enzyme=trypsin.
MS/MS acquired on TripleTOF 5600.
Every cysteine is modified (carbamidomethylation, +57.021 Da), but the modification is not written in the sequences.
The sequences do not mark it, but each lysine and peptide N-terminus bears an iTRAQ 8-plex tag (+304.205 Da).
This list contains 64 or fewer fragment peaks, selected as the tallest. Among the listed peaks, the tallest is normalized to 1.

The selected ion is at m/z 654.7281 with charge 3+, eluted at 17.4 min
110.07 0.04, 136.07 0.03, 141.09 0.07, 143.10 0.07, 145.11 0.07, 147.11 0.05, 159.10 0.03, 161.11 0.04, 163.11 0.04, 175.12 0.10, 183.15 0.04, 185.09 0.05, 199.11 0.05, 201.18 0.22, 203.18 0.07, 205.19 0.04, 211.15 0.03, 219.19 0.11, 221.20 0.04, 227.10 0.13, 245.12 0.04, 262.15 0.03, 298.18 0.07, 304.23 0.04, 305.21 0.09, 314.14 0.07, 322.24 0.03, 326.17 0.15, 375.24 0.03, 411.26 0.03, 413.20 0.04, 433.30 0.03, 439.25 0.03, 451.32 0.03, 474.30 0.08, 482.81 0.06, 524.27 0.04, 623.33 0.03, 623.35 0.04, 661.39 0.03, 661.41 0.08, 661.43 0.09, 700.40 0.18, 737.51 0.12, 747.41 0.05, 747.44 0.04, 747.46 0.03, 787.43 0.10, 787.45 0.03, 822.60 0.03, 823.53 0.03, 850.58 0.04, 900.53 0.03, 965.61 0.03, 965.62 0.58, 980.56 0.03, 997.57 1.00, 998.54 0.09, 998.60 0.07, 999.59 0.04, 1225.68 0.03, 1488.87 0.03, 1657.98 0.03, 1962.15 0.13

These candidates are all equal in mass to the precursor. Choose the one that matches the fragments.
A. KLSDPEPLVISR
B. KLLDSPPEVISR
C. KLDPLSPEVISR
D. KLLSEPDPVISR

Best fit: C
b and y ions matched in the spectrum: 8 for A, 9 for B, 13 for C and 8 for D.

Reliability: 0.99
Marked peaks: 175.12 = y1; 183.15 = internal-PL-28; 199.11 = internal-PE-28; 211.15 = internal-PL; 227.10 = internal-PE; 245.12 = y2-17; 262.15 = y2; 298.18 = internal-PLS; 326.17 = internal-LDP; 375.24 = y3; 413.20 = internal-DPLS; 439.25 = internal-LDPL; 474.30 = y4; 524.27 = internal-PLSPE; 700.40 = y6; 737.51 = b1; 787.43 = y7; 822.60 = a2; 850.58 = b2; 900.53 = y8; 965.62 = b3; 980.56 = y9-17; 997.57 = y9; 1225.68 = y11; 1488.87 = b8